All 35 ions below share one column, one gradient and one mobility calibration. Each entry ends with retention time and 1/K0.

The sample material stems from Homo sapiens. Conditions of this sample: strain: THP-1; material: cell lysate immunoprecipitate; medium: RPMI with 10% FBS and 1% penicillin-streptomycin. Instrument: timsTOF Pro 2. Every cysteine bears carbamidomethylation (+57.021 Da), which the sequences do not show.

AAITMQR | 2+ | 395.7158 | 16.3 min | 0.728
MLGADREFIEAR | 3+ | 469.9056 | 35.2 min | 0.773
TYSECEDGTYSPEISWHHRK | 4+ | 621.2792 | 27.8 min | 0.831
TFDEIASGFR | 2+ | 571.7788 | 43.7 min | 0.843
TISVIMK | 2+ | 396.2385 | 29.5 min | 0.747
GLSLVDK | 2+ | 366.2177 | 25.2 min | 0.712
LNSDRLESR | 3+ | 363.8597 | 12.8 min | 0.687
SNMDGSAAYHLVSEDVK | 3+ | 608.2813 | 40.0 min | 0.809
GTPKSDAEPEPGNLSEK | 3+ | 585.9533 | 19.9 min | 0.774
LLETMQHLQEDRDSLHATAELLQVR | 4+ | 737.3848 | 53.0 min | 0.932
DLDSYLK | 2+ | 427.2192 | 38.3 min | 0.767
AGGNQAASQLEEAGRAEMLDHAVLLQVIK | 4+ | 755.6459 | 61.2 min | 0.954
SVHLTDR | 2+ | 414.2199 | 8.6 min | 0.757
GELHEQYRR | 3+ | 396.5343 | 3.6 min | 0.698
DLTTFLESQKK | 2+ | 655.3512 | 42.6 min | 0.944
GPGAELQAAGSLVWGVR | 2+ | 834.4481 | 58.7 min | 1.036
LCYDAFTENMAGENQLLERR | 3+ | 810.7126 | 52.7 min | 0.928
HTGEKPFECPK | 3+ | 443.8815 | 12.5 min | 0.816
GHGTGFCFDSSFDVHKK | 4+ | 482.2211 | 31.0 min | 0.750
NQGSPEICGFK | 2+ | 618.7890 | 29.0 min | 0.879
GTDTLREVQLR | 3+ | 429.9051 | 28.0 min | 0.735
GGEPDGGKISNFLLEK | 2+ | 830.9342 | 43.6 min | 1.085
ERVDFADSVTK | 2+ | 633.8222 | 26.5 min | 0.911
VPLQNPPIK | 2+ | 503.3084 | 28.8 min | 0.822
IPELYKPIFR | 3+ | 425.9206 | 45.5 min | 0.763
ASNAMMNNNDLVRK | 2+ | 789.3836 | 22.9 min | 1.043
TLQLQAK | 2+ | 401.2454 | 18.4 min | 0.749
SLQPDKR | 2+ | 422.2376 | 0.6 min | 0.733
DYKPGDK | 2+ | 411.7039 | 1.9 min | 0.732
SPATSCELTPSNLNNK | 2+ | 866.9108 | 29.4 min | 1.028
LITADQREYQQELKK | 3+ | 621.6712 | 25.8 min | 0.874
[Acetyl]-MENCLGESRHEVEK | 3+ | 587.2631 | 27.1 min | 0.832
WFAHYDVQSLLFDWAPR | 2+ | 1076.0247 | 67.1 min | 1.213
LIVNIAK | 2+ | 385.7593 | 32.2 min | 0.736
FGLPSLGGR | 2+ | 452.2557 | 44.3 min | 0.749